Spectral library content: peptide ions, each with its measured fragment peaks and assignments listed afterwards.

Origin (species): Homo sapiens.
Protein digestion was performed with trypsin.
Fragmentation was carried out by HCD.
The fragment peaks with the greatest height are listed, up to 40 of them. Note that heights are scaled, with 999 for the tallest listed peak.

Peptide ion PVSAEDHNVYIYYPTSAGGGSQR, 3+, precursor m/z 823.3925
119.0503: I = 43
120.0816: I = 145
129.1031: I = 141
130.0871: I = 52
136.0764: I = 850 imm. Y
147.1136: I = 104
169.1340: I = 109 a2
171.1140: I = 58 int PT-CO
175.1199: I = 61 y1
199.1084: I = 59 int PT
244.0949: I = 61
299.1388: I = 47
425.6910: I = 208 b8^2
459.2258: I = 344 y10^2
475.2237: I = 293 b9^2
540.7579: I = 96 y11^2
542.7558: I = 140
556.7563: I = 370 b10^2
561.2801: I = 258 y6
613.2958: I = 120 b11^2
632.3082: I = 122 y7
645.7982: I = 119
680.8328: I = 63
702.3398: I = 44
719.3510: I = 238 y8
736.3174: I = 49 b7
820.3973: I = 190 y9
847.4224: I = 45
899.4233: I = 46 y10-H2O
900.4418: I = 52
917.4456: I = 999 y10
949.4355: I = 201 b9
952.9701: I = 43
1080.4965: I = 132 y11
1112.5037: I = 260 b10
1225.5831: I = 203 b11
1243.5681: I = 147 y12
1290.5844: I = 56
1388.6478: I = 214 b12
1551.6740: I = 55
P(correct): 99%

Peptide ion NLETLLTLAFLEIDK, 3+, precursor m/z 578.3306
120.0812: I = 628 imm. F
147.1129: I = 206 y1
183.1134: I = 137
187.1445: I = 324 int TL-CO
191.1180: I = 170 int AF-CO
197.1287: I = 130 int TL-H2O
200.1397: I = 699 a2
213.0876: I = 140
215.1395: I = 326 int TL
219.1127: I = 144 int AF
228.1347: I = 442 b2
233.1653: I = 217 int FL-CO
243.1341: I = 292 int LE
261.1598: I = 245 int FL
262.1400: I = 453 y2
326.1718: I = 191
332.1967: I = 178 int LAF
340.1502: I = 103 b3-NH3
357.1765: I = 153 b3
375.2243: I = 514 y3
390.2018: I = 264 int FLE
439.2541: I = 101
440.2130: I = 211 b4-H2O
458.2243: I = 194 b4
461.2405: I = 223 int AFLE
486.2579: I = 194 y4-H2O
504.2674: I = 536 y4
553.2994: I = 280 b5-H2O
554.2951: I = 165
571.3080: I = 198 b5
617.3517: I = 712 y5
684.3954: I = 106 b6
750.4096: I = 148
764.4197: I = 999 y6
767.4307: I = 264 b7-H2O
768.4228: I = 148
785.4376: I = 119 b7
835.4566: I = 998 y7
948.5430: I = 204 y8
1049.5900: I = 160 y9
P(correct): 99%

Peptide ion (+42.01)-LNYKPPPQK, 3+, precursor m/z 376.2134
110.0711: I = 75
110.0966: I = 40
120.0807: I = 46
126.0550: I = 38
128.1070: I = 999 a1
129.1023: I = 786 y1-H2O
130.0863: I = 96 y1-NH3
136.0758: I = 193 imm. Y
147.1127: I = 129 y1
175.1189: I = 93
183.1124: I = 62
195.1129: I = 58 int PP
209.9820: I = 34
226.1190: I = 127 int PQ
233.0926: I = 34
235.1399: I = 34 y4^2
250.1185: I = 192
253.1190: I = 40 b2-NH3
257.1605: I = 43 y2-H2O
258.1450: I = 74 y2-NH3
270.1448: I = 241 b2
275.1721: I = 54 y2
283.6695: I = 130 y5^2
292.1661: I = 93 int YK
315.8838: I = 68
329.6828: I = 73 b5^2
341.1817: I = 61
347.7137: I = 42 y6^2
372.2241: I = 344 y3
385.2564: I = 35
387.1985: I = 34
416.2268: I = 37
420.2295: I = 33
434.2429: I = 40
438.2339: I = 51
469.2771: I = 552 y4
503.2638: I = 56 int NYKP
548.3228: I = 36
566.3307: I = 573 y5
694.4258: I = 74 y6
P(correct): 99%